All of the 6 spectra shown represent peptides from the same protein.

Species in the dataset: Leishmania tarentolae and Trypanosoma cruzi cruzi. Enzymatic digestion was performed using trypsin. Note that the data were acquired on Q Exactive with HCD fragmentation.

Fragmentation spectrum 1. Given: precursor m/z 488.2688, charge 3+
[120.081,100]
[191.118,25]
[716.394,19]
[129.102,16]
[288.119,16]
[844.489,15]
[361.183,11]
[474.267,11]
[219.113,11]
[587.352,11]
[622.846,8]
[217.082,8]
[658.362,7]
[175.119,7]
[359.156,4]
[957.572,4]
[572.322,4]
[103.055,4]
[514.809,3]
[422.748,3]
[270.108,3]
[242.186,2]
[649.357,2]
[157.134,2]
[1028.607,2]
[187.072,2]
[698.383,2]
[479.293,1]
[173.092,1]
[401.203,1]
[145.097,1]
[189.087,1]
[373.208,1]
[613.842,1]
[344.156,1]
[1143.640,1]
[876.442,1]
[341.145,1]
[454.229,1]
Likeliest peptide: FATDALKELLGER
P(correct): 0.99
Interpreted peaks: 120.081 (imm. F); 145.097 (int. AT-CO); 173.092 (int. AT); 175.119 (y1); 187.072 (int. DA); 189.087 (int. TD-CO); 191.118 (a2); 217.082 (int. TD); 219.113 (b2); 242.186 (int. LK); 270.108 (int. ATD-H2O); 288.119 (int. ATD); 344.156 (y3-NH3); 359.156 (int. ATDA); 361.183 (y3); 401.203 (int. TDAL); 422.748 (y7²⁺); 474.267 (y4); 479.293 (y8²⁺); 514.809 (y9²⁺); 572.322 (y10²⁺); 587.352 (y5); 613.842 (y11-H2O²⁺); 622.846 (y11²⁺); 649.357 (y12-H2O²⁺); 658.362 (y12²⁺); 698.383 (y6-H2O); 716.394 (y6); 844.489 (y7); 876.442 (b8); 957.572 (y8); 1028.607 (y9); 1143.640 (y10)

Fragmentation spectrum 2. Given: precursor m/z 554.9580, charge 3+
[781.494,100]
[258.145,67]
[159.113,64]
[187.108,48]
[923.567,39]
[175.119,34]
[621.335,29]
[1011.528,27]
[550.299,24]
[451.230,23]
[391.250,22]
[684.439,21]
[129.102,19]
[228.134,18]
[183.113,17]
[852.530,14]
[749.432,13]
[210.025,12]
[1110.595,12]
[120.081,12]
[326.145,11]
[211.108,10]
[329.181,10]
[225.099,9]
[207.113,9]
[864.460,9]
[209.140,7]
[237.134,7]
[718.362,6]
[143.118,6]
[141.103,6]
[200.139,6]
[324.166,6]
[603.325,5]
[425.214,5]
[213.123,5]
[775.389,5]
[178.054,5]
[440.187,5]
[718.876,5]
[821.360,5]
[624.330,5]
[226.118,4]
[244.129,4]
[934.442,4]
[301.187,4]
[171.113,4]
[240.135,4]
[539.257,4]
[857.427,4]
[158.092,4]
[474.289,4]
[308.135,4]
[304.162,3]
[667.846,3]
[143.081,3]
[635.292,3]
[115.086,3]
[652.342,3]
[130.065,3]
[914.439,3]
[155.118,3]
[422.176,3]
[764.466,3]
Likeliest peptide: LNTSHVFDKAVFER
P(correct): 0.99
Interpreted peaks: 120.081 (imm. F); 158.092 (y1-NH3); 175.119 (y1); 200.139 (a2); 211.108 (b2-NH3); 226.118 (y3²⁺); 228.134 (b2); 301.187 (a3); 304.162 (y2); 308.135 (int. TSH-H2O); 324.166 (int. SHV); 326.145 (int. TSH); 329.181 (b3); 425.214 (int. TSHV); 440.187 (int. NTSH); 451.230 (y3); 550.299 (y4); 603.325 (y5-H2O); 621.335 (y5); 624.330 (y10²⁺); 652.342 (b6); 667.846 (y11²⁺); 749.432 (y6); 775.389 (y13²⁺); 864.460 (y7); 914.439 (b8); 1011.528 (y8); 1110.595 (y9)
Looks chimeric with: SVAAPPISVIR, 2+, precursor 555.34. Ions: 187.108 (b2); 258.145 (b3); 684.439 (y6); 781.494 (y7); 852.530 (y8); 923.567 (y9)

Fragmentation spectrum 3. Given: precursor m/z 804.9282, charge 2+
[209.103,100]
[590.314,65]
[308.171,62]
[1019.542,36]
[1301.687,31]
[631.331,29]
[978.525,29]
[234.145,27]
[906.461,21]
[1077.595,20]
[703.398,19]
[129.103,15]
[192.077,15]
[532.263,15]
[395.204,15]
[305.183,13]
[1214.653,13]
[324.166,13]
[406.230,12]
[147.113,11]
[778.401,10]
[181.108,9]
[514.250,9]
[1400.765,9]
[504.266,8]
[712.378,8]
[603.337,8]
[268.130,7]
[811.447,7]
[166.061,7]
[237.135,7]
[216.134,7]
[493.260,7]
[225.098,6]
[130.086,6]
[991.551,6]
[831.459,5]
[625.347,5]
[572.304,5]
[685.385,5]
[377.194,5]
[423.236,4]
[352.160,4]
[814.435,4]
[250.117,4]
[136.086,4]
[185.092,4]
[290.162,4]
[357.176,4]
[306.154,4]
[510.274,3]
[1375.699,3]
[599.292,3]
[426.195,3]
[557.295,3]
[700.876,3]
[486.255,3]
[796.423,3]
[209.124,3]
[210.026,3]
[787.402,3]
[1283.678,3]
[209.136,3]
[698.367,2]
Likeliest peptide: AHVSHVFQLPSTASK
P(correct): 0.99
Interpreted peaks: 129.103 (y1-H2O); 130.086 (y1-NH3); 147.113 (y1); 181.108 (a2); 185.092 (int. PS); 209.103 (b2); 216.134 (y2-H2O); 225.098 (int. SH); 234.145 (y2); 237.135 (int. HV); 290.162 (b3-H2O); 305.183 (y3); 306.154 (int. HVS-H2O); 308.171 (b3); 324.166 (int. HVS); 357.176 (int. PSTA); 377.194 (b4-H2O); 395.204 (b4); 406.230 (y4); 423.236 (int. VSHV); 493.260 (y5); 504.266 (a5); 510.274 (b9²⁺); 514.250 (b5-H2O); 532.263 (b5); 572.304 (y6-H2O); 590.314 (y6); 603.337 (a6); 631.331 (b6); 685.385 (y7-H2O); 700.876 (y13²⁺); 703.398 (y7); 778.401 (b7); 814.435 (y8-NH3); 831.459 (y8); 906.461 (b8); 978.525 (y9); 991.551 (a9); 1019.542 (b9); 1077.595 (y10); 1214.653 (y11); 1283.678 (y12-H2O); 1301.687 (y12); 1400.765 (y13)

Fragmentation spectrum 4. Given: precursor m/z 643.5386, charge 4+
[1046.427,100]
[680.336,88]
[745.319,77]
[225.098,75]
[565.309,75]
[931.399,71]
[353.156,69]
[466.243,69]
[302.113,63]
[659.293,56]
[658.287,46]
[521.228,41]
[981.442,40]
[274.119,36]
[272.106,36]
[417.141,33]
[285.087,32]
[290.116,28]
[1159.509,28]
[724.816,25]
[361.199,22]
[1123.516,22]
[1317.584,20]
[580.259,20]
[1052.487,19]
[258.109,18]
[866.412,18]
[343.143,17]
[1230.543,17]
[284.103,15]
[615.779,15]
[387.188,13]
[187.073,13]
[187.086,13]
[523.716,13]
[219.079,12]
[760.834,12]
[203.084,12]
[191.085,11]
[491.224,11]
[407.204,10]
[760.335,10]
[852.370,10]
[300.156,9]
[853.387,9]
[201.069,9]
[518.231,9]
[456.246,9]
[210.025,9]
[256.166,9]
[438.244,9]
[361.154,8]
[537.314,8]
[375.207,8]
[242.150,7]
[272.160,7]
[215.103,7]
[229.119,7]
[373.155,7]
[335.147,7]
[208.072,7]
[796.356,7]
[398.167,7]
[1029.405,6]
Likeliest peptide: SHQLVDWDAAMSAIDWSHC[Carbamidomethyl]WR
P(correct): 0.99
Interpreted peaks: 187.073 (int. DA); 191.085 (int. MS-CO); 201.069 (int. MS-H2O); 203.084 (int. AM); 215.103 (int. VD); 219.079 (int. MS); 225.098 (b2); 229.119 (int. ID); 242.150 (int. QL); 258.109 (int. DAA); 272.106 (int. AMS-H2O); 272.160 (int. SAI); 274.119 (int. WS); 290.116 (int. AMS); 300.156 (int. AID); 302.113 (int. DW); 335.147 (b3-H2O); 353.156 (b3); 361.154 (int. AAMS); 361.199 (y2); 387.188 (int. SAID); 417.141 (int. DWD); 438.244 (a4); 456.246 (int. QLVD); 466.243 (b4); 491.224 (b8²⁺); 518.231 (b9-NH3²⁺); 521.228 (y3); 523.716 (y7²⁺); 537.314 (a5); 565.309 (b5); 580.259 (y8²⁺); 615.779 (y9²⁺); 658.287 (y4); 659.293 (y10²⁺); 680.336 (b6); 724.816 (y11²⁺); 745.319 (y5); 760.335 (y12²⁺); 760.834 (y12²⁺ M+1); 866.412 (b7); 931.399 (y6); 981.442 (b8); 1029.405 (y7-NH3); 1046.427 (y7); 1052.487 (b9); 1123.516 (b10); 1159.509 (y8); 1230.543 (y9); 1317.584 (y10)

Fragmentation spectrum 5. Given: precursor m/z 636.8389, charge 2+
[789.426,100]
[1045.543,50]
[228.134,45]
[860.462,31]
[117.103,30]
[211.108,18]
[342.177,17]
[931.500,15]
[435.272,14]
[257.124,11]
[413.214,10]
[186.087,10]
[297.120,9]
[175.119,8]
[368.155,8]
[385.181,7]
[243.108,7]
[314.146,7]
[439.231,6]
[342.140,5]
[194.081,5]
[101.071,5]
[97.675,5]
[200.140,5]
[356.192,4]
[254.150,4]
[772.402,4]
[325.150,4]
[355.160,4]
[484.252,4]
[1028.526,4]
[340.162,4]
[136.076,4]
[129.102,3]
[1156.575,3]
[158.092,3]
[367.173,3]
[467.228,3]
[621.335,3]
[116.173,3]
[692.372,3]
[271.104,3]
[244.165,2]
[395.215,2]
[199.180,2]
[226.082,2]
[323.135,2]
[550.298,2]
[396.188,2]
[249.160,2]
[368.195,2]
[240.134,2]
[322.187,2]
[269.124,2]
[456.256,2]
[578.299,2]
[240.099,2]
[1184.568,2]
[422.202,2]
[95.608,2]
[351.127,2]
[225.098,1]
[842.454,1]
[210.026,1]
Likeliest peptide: VQNAAPAADLFR
P(correct): 0.99
Interpreted peaks: 101.071 (imm. Q); 158.092 (y1-NH3); 175.119 (y1); 186.087 (int. NA); 200.140 (a2); 211.108 (b2-NH3); 228.134 (b2); 240.134 (int. AAP); 243.108 (int. QN); 257.124 (int. NAA); 314.146 (int. QNA); 322.187 (y2); 325.150 (b3-NH3); 342.177 (b3); 355.160 (int. PAAD); 385.181 (int. QNAA); 395.215 (y7²⁺); 396.188 (b4-NH3); 413.214 (b4); 435.272 (y3); 456.256 (a5); 467.228 (b5-NH3); 484.252 (b5); 550.298 (y4); 578.299 (y11-H2O²⁺); 621.335 (y5); 692.372 (y6); 772.402 (y7-NH3); 789.426 (y7); 842.454 (y8-H2O); 860.462 (y8); 931.500 (y9); 1045.543 (y10); 1156.575 (y11-NH3)

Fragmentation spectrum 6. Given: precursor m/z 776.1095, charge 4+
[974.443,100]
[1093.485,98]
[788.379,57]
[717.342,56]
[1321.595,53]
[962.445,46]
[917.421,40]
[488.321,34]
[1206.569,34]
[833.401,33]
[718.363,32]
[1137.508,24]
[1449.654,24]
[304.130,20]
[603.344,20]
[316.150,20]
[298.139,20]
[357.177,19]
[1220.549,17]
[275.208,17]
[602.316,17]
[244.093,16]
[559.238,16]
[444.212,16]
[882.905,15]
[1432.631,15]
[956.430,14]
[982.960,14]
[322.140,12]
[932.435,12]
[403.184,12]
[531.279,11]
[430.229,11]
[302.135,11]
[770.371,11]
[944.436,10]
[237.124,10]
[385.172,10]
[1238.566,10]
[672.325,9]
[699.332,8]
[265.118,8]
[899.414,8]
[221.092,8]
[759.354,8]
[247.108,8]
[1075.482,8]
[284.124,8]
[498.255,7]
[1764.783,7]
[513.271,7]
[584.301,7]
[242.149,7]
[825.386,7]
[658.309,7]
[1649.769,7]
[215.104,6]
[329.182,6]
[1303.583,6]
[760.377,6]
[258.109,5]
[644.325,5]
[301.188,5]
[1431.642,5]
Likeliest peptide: KATETADAEGYTVDSLQDIMEDDDGGVKK
P(correct): 0.99
Interpreted peaks: 215.104 (int. VD); 221.092 (int. GY); 237.124 (int. YT-CO); 242.149 (int. LQ); 244.093 (int. QD); 247.108 (int. YT-H2O); 258.109 (int. ADA); 265.118 (int. YT); 275.208 (y2); 284.124 (int. ATE-H2O); 298.139 (int. TVD-H2O); 301.188 (b3); 302.135 (int. ATE); 304.130 (int. GYT-H2O); 316.150 (int. TVD); 322.140 (int. GYT); 329.182 (int. SLQ); 357.177 (int. LQD); 403.184 (int. ATET); 430.229 (b4); 444.212 (int. DSLQ); 488.321 (y5); 513.271 (b5-H2O); 531.279 (b5); 584.301 (b6-H2O); 602.316 (b6); 603.344 (y6); 699.332 (b7-H2O); 717.342 (b7); 770.371 (b8-H2O); 788.379 (b8); 825.386 (y15²⁺); 833.401 (y8); 882.905 (y16²⁺); 899.414 (b9-H2O); 917.421 (b9); 932.435 (y17²⁺); 944.436 (y9-H2O); 956.430 (b10-H2O); 962.445 (y9); 974.443 (b10); 982.960 (y18²⁺); 1075.482 (y10-H2O); 1093.485 (y10); 1137.508 (b11); 1206.569 (y11); 1220.549 (b12-H2O); 1303.583 (y12-H2O); 1321.595 (y12); 1431.642 (y13-H2O); 1432.631 (y13-NH3); 1449.654 (y13); 1649.769 (y15); 1764.783 (y16)

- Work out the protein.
  Uncharacterized protein (LtaPh_2706400, A0A640KK59, Leishmania tarentolae).

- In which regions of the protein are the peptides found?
  VQNAAPAADLFR (67-78), LNTSHVFDKAVFER (204-217), FATDALKELLGER (381-393), AHVSHVFQLPSTASK (462-476), SHQLVDWDAAMSAIDWSHCWR (477-497), KATETADAEGYTVDSLQDIMEDDDGGVKK (863-891).

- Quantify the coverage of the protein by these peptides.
  Of 891 residues, they cover 104 (12%).